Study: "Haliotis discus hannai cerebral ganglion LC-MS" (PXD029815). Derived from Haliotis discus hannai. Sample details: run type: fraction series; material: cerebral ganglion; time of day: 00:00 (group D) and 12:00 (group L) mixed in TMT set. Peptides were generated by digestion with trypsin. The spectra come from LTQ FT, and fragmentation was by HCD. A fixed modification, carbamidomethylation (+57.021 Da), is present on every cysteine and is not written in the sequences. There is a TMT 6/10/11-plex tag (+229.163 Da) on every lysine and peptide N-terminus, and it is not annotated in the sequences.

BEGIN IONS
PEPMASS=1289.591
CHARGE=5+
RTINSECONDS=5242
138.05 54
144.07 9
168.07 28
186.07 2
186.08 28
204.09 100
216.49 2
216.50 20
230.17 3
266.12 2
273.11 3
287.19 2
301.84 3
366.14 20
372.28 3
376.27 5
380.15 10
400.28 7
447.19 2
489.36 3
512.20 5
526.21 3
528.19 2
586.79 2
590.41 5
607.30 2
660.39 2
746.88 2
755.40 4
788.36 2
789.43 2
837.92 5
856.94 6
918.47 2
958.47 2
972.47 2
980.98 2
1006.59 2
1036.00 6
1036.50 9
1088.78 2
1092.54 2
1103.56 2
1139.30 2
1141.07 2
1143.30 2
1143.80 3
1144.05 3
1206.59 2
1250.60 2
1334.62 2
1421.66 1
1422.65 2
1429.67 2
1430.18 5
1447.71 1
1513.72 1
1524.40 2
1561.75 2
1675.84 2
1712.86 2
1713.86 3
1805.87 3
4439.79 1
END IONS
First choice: GLPYEEANCAINLMHQPLMPFSDPNENHDNVTLK with an N-glycan of about 2077 Da, composition not settled [very likely]
Precursor neutral mass: 6442.919 Da
Explained peaks: 376.27 (y1 +K); 489.36 (y2 +L); 590.41 (y3 +T); 755.40 (y11^2); 287.19 (b1 +G); 400.28 (b2 +L); 660.39 (b4 +PY); 789.43 (b5 +E); 918.47 (b6 +E); 1103.56 (b8 +AN); 1334.62 (b10 +CA); 1447.71 (b11 +I); 1561.75 (b12 +N); 1805.87 (b14 +LM); 1036.00 (b16^2 +HQ); 1141.07 (b18^2 +PL); 1206.59 (b19^2 +M); 1429.67 (b23^2); 746.88 (y11-NH3^2); 372.28 (a2); 138.05 (HexNAc fragment oxonium); 144.07 (HexNAc fragment oxonium); 168.07 (HexNAc-2H2O oxonium); 186.08 (HexNAc-H2O oxonium); 204.09 (HexNAc oxonium); 366.14 (HexHexNAc oxonium); 512.20 (HexHexNAcFuc oxonium); 528.19 (Hex2HexNAc oxonium); 1092.54 (Y0^4); 1143.30 (Y1^4); 266.12 (internal HQ); 447.19 (internal PFSD); 230.17 (whole tag); 1036.50 (b16^2 M+1); 1430.18 (b23^2 M+1)